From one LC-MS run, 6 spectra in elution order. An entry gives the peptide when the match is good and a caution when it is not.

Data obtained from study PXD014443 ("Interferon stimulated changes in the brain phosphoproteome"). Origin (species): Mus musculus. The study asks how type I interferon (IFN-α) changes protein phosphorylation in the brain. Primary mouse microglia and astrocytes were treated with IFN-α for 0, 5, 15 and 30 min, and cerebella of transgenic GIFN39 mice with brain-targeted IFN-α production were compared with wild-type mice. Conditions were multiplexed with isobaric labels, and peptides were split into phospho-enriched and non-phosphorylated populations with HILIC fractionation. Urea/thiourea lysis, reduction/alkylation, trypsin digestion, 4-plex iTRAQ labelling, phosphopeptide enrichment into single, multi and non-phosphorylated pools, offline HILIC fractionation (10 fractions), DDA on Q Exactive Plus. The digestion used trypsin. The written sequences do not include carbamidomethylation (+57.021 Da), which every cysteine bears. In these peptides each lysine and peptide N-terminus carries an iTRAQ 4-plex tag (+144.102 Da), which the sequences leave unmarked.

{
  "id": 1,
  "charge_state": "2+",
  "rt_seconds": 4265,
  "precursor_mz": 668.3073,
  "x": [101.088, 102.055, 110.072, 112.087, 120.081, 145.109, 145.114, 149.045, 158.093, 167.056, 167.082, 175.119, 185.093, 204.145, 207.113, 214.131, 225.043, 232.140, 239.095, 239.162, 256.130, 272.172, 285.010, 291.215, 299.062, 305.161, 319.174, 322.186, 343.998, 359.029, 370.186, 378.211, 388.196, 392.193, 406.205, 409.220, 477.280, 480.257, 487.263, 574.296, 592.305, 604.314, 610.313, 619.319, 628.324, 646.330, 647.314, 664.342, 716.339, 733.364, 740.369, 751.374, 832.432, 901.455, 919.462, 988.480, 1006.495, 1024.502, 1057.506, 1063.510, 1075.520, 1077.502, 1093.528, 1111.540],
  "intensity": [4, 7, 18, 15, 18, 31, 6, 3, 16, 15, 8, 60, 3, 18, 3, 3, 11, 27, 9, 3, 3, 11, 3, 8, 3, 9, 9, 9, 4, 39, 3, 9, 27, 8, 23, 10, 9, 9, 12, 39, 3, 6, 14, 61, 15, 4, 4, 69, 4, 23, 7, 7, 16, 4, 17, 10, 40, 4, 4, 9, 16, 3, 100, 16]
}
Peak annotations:
| m/z | ion |
|---|---|
| 175.119 | y1 +R |
| 322.186 | y2 +F |
| 409.220 | y3 +S |
| 480.257 | y4 +A |
| 664.342 | y6 +PS |
| 232.140 | b1 +S |
| 319.174 | b2 +S |
| 406.205 | b3 +S |
| 158.093 | y1-NH3 |
| 305.161 | y2-NH3 |
| 392.193 | y3-NH3 |
| 646.330 | y6-H2O |
| 647.314 | y6-NH3 |
| 733.364 | y7-H3PO4 |
| 832.432 | y8-H3PO4 |
| 919.462 | y9-H3PO4 |
| 1006.495 | y10-H3PO4 |
| 388.196 | b3-H2O |
| 487.263 | b4-H2O |
| 574.296 | b5-H3PO4 |
| 1063.510 | b10-H3PO4 |
| 204.145 | a1 |
| 378.211 | a3 |
| 619.319 | precursor-H3PO4++ |
| 167.082 | int PS-H2O |
| 185.093 | int PS |
| 256.130 | int PSA |
| 112.087 | immonium R-NH3 |
| 120.081 | immonium F |
| 145.109 | tag ion |
Candidate: SSSVS[+79.9663]PSASFR (high)
Monoisotopic mass: 1334.5989 Da
Intensity explained: 62%
Taxon: Mus musculus

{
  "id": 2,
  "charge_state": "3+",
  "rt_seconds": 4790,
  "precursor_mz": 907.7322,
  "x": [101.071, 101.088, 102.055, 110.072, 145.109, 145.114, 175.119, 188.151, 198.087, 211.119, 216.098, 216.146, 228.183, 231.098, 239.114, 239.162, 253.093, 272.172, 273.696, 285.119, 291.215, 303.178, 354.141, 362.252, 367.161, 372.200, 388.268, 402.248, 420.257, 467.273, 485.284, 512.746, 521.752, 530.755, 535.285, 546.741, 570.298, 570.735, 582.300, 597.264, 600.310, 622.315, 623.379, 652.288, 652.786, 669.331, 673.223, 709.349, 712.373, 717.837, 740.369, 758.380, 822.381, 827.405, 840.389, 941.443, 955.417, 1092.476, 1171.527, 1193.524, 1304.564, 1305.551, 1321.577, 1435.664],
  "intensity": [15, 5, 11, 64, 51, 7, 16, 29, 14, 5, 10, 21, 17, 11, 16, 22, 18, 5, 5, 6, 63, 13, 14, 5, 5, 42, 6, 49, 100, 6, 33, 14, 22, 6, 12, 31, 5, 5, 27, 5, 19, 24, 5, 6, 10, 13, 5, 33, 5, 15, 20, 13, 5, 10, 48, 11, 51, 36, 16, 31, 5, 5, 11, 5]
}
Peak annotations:
| m/z | ion |
|---|---|
| 291.215 | y1 +K |
| 420.257 | y2 +E |
| 535.285 | y3 +D |
| 622.315 | y4 +S |
| 709.349 | y5 +S |
| 840.389 | y6 +M |
| 955.417 | y7 +D |
| 1092.476 | y8 +H |
| 546.741 | y8++ |
| 1193.524 | y9 +T |
| 597.264 | y9++ |
| 1321.577 | y10 +Q |
| 717.837 | y11++ +L |
| 216.146 | b1 +A |
| 303.178 | b2 +S |
| 402.248 | y2-H2O |
| 822.381 | y6-H2O |
| 1304.564 | y10-NH3 |
| 652.288 | y10-H2O++ |
| 652.786 | y10-NH3++ |
| 372.200 | b3-H3PO4 |
| 485.284 | b4-H3PO4 |
| 600.310 | b5-H3PO4 |
| 758.380 | b7-H3PO4 |
| 188.151 | a1 |
| 198.087 | int NT-H2O |
| 211.119 | int TH-CO |
| 216.098 | int NT |
| 231.098 | int TE |
| 239.114 | int TH |
| 253.093 | int HD |
| 354.141 | int THD |
| 101.071 | immonium Q |
| 102.055 | immonium E |
| 110.072 | immonium H |
| 145.109 | tag ion |
Candidate: ASS[+79.9663]IDSASNTELQTHDMSSDEK (fairly high)
Monoisotopic mass: 2720.1728 Da
Intensity explained: 77%
Taxon: Mus musculus

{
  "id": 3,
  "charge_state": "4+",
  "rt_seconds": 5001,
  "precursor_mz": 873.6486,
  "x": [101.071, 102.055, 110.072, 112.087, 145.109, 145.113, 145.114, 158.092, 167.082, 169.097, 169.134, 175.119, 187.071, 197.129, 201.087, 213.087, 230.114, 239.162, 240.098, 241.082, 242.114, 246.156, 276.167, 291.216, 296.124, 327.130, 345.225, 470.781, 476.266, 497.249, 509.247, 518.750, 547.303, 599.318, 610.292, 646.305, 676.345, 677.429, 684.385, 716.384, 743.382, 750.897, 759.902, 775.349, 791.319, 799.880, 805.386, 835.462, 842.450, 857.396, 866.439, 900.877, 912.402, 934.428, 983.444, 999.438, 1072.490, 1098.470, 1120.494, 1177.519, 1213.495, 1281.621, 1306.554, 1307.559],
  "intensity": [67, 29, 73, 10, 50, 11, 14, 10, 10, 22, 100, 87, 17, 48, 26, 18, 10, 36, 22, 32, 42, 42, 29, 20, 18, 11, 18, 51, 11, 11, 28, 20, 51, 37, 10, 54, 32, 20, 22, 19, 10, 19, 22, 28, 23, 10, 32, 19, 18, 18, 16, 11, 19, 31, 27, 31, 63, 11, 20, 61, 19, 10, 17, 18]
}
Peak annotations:
| m/z | ion |
|---|---|
| 175.119 | y1 +R |
| 246.156 | y2 +A |
| 345.225 | y3 +V |
| 476.266 | y4 +M |
| 547.303 | y5 +A |
| 676.345 | y6 +E |
| 805.386 | y7 +E |
| 934.428 | y8 +E |
| 1120.494 | y10 +GE |
| 1177.519 | y11 +G |
| 1306.554 | y12 +E |
| 677.429 | b3 +LM[+15.9949]K |
| 610.292 | b13+++ |
| 158.092 | y1-NH3 |
| 470.781 | b6-H3PO4++ |
| 716.384 | b10-H3PO4++ |
| 759.902 | b11-H3PO4++ |
| 799.880 | b11-H2O++ |
| 101.071 | immonium Q |
| 102.055 | immonium E |
| 110.072 | immonium H |
| 112.087 | immonium R-NH3 |
| 145.109 | tag ion |
| 1307.559 | y12 iso1 |
Candidate: LM[+15.9949]KPPS[+79.9663]PEHQSPDTQQEGGEEEEAMVAR (high)
Monoisotopic mass: 3490.5626 Da
Intensity explained: 44%
Taxon: Mus musculus

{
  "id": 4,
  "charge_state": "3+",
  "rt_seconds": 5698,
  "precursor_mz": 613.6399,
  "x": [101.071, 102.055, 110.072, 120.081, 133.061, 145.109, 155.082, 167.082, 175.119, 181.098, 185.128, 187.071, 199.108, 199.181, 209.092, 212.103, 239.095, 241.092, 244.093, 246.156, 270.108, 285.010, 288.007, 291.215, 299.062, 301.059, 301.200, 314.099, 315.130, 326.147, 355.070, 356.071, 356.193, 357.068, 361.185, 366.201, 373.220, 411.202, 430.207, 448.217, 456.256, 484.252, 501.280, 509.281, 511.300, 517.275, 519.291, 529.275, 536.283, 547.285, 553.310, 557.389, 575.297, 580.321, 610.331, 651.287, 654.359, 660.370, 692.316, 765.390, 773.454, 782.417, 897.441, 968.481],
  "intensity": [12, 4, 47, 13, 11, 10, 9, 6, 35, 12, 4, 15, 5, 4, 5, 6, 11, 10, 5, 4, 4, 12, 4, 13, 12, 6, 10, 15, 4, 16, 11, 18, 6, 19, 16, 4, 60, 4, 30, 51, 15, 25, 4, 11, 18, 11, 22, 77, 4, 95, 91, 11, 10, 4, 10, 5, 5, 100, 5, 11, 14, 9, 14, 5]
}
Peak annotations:
| m/z | ion |
|---|---|
| 175.119 | y1 +R |
| 373.220 | y3 +PT |
| 651.287 | y5 +PT[+79.9663] |
| 326.147 | y5++ |
| 246.156 | b1 +T |
| 361.185 | b2 +D |
| 448.217 | b3 +S |
| 547.285 | b4 +V |
| 660.370 | b5 +I |
| 773.454 | b6 +I |
| 356.193 | y3-NH3 |
| 456.256 | y4-H3PO4 |
| 553.310 | y5-H3PO4 |
| 654.359 | y6-H3PO4 |
| 782.417 | y7-H3PO4 |
| 897.441 | y8-H3PO4 |
| 968.481 | y9-H3PO4 |
| 430.207 | b3-H2O |
| 529.275 | b4-H2O |
| 519.291 | a4 |
| 181.098 | int TP-H2O |
| 185.128 | int IA |
| 187.071 | int AD |
| 199.108 | int TP |
| 244.093 | int DQ |
| 315.130 | int ADQ |
| 101.071 | immonium Q |
| 145.109 | tag ion |
Candidate: TDSVIIADQTPT[+79.9663]PTR (high)
Monoisotopic mass: 1837.8945 Da
Intensity explained: 66%

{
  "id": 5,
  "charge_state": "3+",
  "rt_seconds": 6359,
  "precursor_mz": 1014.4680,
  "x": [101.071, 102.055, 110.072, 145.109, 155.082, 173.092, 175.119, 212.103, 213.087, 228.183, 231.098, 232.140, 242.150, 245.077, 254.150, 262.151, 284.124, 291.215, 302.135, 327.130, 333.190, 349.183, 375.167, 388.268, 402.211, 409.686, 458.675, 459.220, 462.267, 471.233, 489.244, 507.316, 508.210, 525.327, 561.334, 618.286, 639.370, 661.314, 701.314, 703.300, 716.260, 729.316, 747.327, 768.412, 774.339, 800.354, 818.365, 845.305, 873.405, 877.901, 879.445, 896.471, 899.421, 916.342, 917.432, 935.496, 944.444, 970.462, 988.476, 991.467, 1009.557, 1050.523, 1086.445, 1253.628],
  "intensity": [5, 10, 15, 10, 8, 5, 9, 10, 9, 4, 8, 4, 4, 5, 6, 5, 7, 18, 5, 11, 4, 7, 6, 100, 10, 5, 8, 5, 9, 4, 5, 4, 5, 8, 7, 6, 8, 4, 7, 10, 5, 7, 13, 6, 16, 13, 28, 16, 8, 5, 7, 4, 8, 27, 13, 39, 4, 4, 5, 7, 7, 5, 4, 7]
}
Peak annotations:
| m/z | ion |
|---|---|
| 291.215 | y1 +K |
| 388.268 | y2 +P |
| 525.327 | y3 +H |
| 639.370 | y4 +N |
| 768.412 | y5 +E |
| 896.471 | y6 +Q |
| 1009.557 | y7 +L |
| 1253.628 | y9 +DE |
| 232.140 | b1 +S |
| 333.190 | b2 +T |
| 716.260 | b5 +S[+79.9663]SE |
| 845.305 | b6 +E |
| 916.342 | b7 +A |
| 1086.445 | b9 +VA |
| 507.316 | y3-H2O |
| 879.445 | y6-NH3 |
| 402.211 | b3-H3PO4 |
| 489.244 | b4-H3PO4 |
| 618.286 | b5-H3PO4 |
| 747.327 | b6-H3PO4 |
| 818.365 | b7-H3PO4 |
| 917.432 | b8-H3PO4 |
| 988.476 | b9-H3PO4 |
| 155.082 | int AT-H2O |
| 173.092 | int AT |
| 213.087 | int TE-H2O |
| 231.098 | int TE |
| 242.150 | int LQ |
| 245.077 | int DE |
| 284.124 | int ATE-H2O |
| 302.135 | int ATE |
| 101.071 | immonium Q |
| 102.055 | immonium E |
| 110.072 | immonium H |
| 145.109 | tag ion |
Candidate: STS[+79.9663]SEEAVATEAGGSSLDELQENHPK (medium) or STSS[+79.9663]EEAVATEAGGSSLDELQENHPK (very low)
Same sequence; the site is what is uncertain.
Taxon: Mus musculus

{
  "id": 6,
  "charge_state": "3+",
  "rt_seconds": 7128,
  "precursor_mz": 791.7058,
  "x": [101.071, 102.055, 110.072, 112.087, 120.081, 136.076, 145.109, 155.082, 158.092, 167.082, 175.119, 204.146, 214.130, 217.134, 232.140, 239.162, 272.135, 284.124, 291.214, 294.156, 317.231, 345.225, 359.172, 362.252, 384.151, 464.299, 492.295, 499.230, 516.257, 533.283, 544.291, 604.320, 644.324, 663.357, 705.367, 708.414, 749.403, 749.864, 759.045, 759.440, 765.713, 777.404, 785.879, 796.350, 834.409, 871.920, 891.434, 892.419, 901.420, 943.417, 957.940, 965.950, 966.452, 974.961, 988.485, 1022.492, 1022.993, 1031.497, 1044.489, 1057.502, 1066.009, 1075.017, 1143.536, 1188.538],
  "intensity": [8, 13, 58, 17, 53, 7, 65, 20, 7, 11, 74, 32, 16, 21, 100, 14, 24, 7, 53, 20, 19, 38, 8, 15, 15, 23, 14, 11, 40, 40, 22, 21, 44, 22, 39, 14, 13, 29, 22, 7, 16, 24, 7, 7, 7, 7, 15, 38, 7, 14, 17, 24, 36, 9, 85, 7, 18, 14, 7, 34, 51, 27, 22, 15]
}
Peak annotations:
| m/z | ion |
|---|---|
| 175.119 | y1 +R |
| 533.283 | y4 +PFN |
| 604.320 | y5 +A |
| 705.367 | y6 +T |
| 834.409 | y7 +E |
| 891.434 | y8 +G |
| 988.485 | y9 +P |
| 232.140 | b1 +S |
| 345.225 | b2 +I |
| 492.295 | b3 +F |
| 663.357 | b5 +GN |
| 777.404 | b6 +N |
| 544.291 | b9++ +PGR |
| 158.092 | y1-NH3 |
| 272.135 | y2-NH3 |
| 516.257 | y4-NH3 |
| 1057.502 | y10-H3PO4 |
| 1188.538 | y11-H3PO4 |
| 749.864 | y14-H3PO4++ |
| 892.419 | y17-H3PO4++ |
| 965.950 | y18-H3PO4++ |
| 1022.492 | y19-H3PO4++ |
| 644.324 | b11-H3PO4++ |
| 785.879 | b14-H3PO4++ |
| 871.920 | b16-H3PO4++ |
| 204.146 | a1 |
| 317.231 | a2 |
| 464.299 | a3 |
| 749.403 | a6 |
| 759.045 | precursor-H3PO4+++ |
| 155.082 | int PG |
| 214.130 | int GR |
| 284.124 | int PGE |
| 359.172 | int PFN |
| 102.055 | immonium E |
| 112.087 | immonium R-NH3 |
| 120.081 | immonium F |
| 145.109 | tag ion |
| 966.452 | y18-H3PO4++ iso1 |
Candidate: SIFGNNPGRMS[+79.9663]PGETAPFNR (high)
Monoisotopic mass: 2372.0855 Da
Intensity explained: 71%
Taxon: Mus musculus